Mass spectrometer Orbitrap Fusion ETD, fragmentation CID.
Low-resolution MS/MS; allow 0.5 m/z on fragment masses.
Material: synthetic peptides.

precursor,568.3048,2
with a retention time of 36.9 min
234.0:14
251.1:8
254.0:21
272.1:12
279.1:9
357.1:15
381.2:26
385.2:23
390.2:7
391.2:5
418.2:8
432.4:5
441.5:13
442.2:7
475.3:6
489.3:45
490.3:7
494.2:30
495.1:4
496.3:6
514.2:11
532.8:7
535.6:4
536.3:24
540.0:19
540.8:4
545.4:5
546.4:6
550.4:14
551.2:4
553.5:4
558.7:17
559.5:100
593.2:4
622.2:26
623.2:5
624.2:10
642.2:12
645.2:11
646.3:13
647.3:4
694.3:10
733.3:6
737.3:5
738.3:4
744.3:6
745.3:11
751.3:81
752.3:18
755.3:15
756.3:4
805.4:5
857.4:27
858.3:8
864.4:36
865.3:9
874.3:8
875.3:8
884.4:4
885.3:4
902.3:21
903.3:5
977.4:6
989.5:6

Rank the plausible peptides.
ASLIEQLM[Oxidation]SK (near certain)

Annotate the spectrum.
234.0 (y2) | 254.0 (b3-H2O) | 272.1 (b3) | 357.1 (a4) | 381.2 (y3) | 385.2 (b4) | 489.3 (y8++) | 494.2 (y4) | 495.1 (y4 M+1) | 496.3 (b5-H2O) | 514.2 (b5) | 532.8 (y9++) | 559.5 (parent-H2O++) | 622.2 (y5) | 623.2 (y5 M+1) | 624.2 (b6-H2O) | 642.2 (b6) | 733.3 (y6-H2O) | 737.3 (b7-H2O) | 751.3 (y6) | 752.3 (y6 M+1) | 755.3 (b7) | 756.3 (b7 M+1) | 864.4 (y7) | 865.3 (y7 M+1) | 884.4 (b8-H2O) | 902.3 (b8) | 903.3 (b8 M+1) | 977.4 (y8) | 989.5 (b9)

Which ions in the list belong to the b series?
b3, b4, b5, b6, b7, b8 and b9.

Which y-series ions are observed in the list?
y2, y3, y4, y5, y6, y7, y8 and y9.

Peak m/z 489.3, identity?
It is y8++ at m/z 489.3: the last 8 residues (LIEQLMSK), charge 2+.